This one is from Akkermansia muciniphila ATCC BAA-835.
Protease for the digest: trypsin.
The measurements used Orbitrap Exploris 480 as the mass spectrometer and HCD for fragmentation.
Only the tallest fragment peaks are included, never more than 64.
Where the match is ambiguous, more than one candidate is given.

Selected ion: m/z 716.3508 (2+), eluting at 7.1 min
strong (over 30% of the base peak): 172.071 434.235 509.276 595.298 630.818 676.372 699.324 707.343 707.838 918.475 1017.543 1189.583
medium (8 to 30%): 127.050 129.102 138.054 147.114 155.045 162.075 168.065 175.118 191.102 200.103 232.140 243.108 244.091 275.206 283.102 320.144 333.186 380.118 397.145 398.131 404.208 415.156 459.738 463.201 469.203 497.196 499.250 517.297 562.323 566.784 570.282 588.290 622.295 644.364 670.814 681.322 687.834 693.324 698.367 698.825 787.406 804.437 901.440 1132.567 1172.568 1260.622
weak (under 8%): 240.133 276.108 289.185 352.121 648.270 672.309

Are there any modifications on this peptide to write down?
None.

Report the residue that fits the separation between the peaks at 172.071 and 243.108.
A gap of 71.037 fits alanine (A), residue mass 71.037.

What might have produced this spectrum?
GNAGDVNQNKTTGR
Confidence: very strong, 99%

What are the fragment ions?
b2-NH3 155.045, b2 172.071, y1 175.118, y2 232.140, b3 243.108, internal AGD 244.091, b4-NH3 283.102, y3 333.186, b5-H2O 397.145, b5-NH3 398.131, b5 415.156, y4 434.235, y8²⁺ 459.738, b6-NH3 497.196, y9²⁺ 509.276, y5 562.323, y10²⁺ 566.784, y11²⁺ 595.298, y12-NH3²⁺ 622.295, y12²⁺ 630.818, y6 676.372, y13²⁺ 687.834, precursor-H2O²⁺ 707.343, precursor-NH3²⁺ 707.838, y7-NH3 787.406, y7 804.437, y8-NH3 901.440, y8 918.475, y9 1017.543, y10 1132.567, y11-NH3 1172.568, y11 1189.583, y12 1260.622